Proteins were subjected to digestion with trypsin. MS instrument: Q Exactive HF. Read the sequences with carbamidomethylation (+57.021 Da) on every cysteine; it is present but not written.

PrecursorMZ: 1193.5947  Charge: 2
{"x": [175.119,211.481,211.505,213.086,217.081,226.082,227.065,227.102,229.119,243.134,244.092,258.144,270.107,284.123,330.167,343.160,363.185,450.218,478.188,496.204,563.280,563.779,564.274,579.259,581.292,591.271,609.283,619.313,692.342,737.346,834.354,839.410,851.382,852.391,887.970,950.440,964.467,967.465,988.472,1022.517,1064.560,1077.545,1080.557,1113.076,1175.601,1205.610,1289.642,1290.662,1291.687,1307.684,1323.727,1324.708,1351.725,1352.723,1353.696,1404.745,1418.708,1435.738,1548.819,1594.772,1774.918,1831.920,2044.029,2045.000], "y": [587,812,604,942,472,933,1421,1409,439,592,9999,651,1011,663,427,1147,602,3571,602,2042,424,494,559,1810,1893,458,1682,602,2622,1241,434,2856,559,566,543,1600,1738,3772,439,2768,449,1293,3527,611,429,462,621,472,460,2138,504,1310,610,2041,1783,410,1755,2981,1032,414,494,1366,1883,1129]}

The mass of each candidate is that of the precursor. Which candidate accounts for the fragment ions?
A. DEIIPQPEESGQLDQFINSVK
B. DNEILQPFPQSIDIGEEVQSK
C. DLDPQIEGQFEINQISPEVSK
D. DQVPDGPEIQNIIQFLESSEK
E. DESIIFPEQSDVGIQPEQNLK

Candidate D.

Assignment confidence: high, 99%
Marked peaks: 213.086 [internal PD] | 217.081 [internal ES] | 226.082 [b2-H2O] | 227.065 [b2-NH3] | 227.102 [internal PE] | 243.134 [internal EI] | 244.092 [b2] | 258.144 [y2-H2O] | 270.107 [internal PDG] | 284.123 [internal GPE] | 330.167 [internal LES] | 343.160 [b3] | 363.185 [y3] | 450.218 [y4] | 496.204 [internal PDGPE] | 579.259 [y5] | 609.283 [internal PDGPEI] | 692.342 [y6] | 839.410 [y7] | 887.970 [y15^2+] | 950.440 [y8-NH3] | 967.465 [y8] | 1022.517 [y18^2+] | 1080.557 [y9] | 1290.662 [y11-NH3] | 1307.684 [y11] | 1418.708 [y12-NH3] | 1435.738 [y12] | 1548.819 [y13] | 1774.918 [y15] | 1831.920 [y16] | 2044.029 [y18]